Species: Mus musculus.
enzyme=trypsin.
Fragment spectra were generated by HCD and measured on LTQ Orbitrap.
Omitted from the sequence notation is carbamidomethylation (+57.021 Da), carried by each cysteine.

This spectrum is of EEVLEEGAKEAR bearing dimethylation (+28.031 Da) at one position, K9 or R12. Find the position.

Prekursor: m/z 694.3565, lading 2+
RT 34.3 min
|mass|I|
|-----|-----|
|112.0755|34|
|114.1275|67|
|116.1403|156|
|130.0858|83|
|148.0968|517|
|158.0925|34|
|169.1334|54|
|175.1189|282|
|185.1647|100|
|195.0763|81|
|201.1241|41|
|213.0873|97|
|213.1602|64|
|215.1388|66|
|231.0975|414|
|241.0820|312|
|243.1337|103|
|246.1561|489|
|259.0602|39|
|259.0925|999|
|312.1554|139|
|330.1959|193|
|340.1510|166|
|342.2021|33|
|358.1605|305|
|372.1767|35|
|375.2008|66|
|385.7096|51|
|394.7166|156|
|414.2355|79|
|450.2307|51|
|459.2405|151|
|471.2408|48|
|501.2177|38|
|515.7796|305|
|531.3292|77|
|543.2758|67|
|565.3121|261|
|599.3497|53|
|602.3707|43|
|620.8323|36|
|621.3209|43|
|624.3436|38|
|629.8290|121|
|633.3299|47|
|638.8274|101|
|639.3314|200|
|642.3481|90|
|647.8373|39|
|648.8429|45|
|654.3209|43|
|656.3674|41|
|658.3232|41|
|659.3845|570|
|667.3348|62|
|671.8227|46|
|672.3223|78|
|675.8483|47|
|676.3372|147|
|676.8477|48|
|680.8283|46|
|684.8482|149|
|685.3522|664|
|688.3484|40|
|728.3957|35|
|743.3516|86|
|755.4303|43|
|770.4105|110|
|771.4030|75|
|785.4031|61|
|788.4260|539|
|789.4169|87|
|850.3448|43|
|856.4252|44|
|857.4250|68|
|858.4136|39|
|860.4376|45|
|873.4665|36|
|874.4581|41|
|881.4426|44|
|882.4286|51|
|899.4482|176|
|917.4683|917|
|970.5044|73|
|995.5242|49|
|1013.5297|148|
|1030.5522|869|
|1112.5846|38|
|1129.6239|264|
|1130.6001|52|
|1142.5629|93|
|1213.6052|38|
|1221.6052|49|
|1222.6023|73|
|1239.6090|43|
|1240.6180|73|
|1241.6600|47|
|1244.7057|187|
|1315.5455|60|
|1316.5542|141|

K9 bears the modification, and the peptide is EEVLEEGAK[Dimethyl]EAR. Placement on K9 fits y1 at 175.1189, y2 at 246.1561 and b10 at 1142.5629; placement on R12 does not.

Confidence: 90%
Marked peaks: 158.09 is y1-17; 175.12 is y1; 185.16 is VL-28 internal; 213.16 is VL internal; 215.14 is LE-28 internal; 231.10 is a2; 241.08 is b2-18; 243.13 is LE internal; 246.16 is y2; 259.09 is b2; 330.20 is y6^2+; 340.15 is b3-18; 342.20 is EVL internal; 358.16 is b3; 372.18 is LEE internal; 375.20 is y3; 385.71 is y7-18^2+; 394.72 is y7^2+; 414.24 is EGAK[Dimethyl] internal; 450.23 is y8-18^2+; 459.24 is y8^2+; 471.24 is b4; 515.78 is y9^2+; 531.33 is y4; 565.31 is y10^2+; 602.37 is y5; 620.83 is y11-18^2+; 621.32 is y11-17^2+; 629.83 is y11^2+; 642.35 is y6-17; 659.38 is y6; 685.35 is precursor-18^2+; 770.41 is y7-18; 771.40 is y7-17; 788.43 is y7; 899.45 is y8-18; 917.47 is y8; 1030.55 is y9; 1112.58 is y10-17; 1129.62 is y10; 1142.56 is b10; 1213.61 is b11